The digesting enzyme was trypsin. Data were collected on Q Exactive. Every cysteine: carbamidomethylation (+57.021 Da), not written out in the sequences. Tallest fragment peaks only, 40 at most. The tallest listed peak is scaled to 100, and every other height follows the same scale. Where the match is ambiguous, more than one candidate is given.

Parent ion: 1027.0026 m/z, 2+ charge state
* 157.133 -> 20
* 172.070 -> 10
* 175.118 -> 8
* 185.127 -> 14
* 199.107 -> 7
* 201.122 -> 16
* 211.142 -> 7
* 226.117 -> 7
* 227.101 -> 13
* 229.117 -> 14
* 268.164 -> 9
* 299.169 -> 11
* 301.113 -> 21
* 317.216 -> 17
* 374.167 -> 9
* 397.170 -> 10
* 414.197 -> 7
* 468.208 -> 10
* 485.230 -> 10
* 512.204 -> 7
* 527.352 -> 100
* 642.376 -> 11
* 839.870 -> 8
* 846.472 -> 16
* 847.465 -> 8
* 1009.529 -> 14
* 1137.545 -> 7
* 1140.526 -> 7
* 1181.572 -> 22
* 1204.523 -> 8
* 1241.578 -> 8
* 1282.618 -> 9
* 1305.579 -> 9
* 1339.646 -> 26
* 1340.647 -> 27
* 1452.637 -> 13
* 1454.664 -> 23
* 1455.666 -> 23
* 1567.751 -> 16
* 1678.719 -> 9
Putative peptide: unidentified
Precursor neutral mass: 2051.991 Da